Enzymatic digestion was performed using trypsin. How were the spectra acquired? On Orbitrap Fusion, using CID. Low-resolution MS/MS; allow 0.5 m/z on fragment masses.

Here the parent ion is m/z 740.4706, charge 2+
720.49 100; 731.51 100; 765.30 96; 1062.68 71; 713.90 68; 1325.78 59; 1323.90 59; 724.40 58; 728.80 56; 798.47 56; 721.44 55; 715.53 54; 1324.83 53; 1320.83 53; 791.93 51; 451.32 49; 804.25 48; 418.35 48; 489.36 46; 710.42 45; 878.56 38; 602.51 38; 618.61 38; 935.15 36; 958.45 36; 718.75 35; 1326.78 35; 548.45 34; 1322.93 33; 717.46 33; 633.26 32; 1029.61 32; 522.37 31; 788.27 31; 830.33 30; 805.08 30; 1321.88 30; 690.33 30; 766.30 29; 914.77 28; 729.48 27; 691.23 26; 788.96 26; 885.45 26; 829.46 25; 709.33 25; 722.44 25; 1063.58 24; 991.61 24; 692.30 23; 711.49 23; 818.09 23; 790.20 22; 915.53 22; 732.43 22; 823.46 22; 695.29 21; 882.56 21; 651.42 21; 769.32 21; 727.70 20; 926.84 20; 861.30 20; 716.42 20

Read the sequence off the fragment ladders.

Converting the precursor at m/z 740.4706 (2+) to neutral mass gives 1478.927 Da.

y series | from C-terminus | start H2O + H+ (19.018):
y1 451.32: +432.30 = K(+304.21)
y2 522.37: +71.05 = A
y3 651.42: +129.05 = E
y5 878.56: +227.14 = a gap that may be A + R, or L/I + N, or Q + V (this step gives no order)
y6 991.61: +113.05 = L/I
y7 1062.68: +71.07 = A
From the final y ion to the full peptide (MH+): 417.25 = L/I with the terminal +304.21

Reading the b ions from the N-terminus, with a proton (1.007) as the start:
b1 418.35: +417.34 = L/I with the terminal +304.21
b2 489.36: +71.01 = A
b3 602.51: +113.15 = L/I
b4 715.53: +113.02 = L/I
b5 829.46: +113.93 = N
b7 1029.61: +200.15 = a gap that may be A + E, or L/I + S, or T + V (this step gives no order)
Mass difference, last b ion to MH+ minus H2O: 432.31 = K(+304.21)

This spectrum was matched to [+304.2071]-LALLNEAK[+304.2071], which has a computed mass of 1478.932 Da. Telling L from I takes more than these masses.

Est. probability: 0.99
Annotated peaks: y1 +K[+304.2071] = 451.32, y2 +A = 522.37, y3 +E = 651.42, y5 +LN = 878.56, y6 +L = 991.61, y7 +A = 1062.68, b1 +[+304.2071]-L = 418.35, b2 +A = 489.36, b3 +L = 602.51, b4 +L = 715.53, b5 +N = 829.46, b7 +EA = 1029.61, prec-H2O++ = 731.51, b4 M+1 = 716.42, y7 M+1 = 1063.58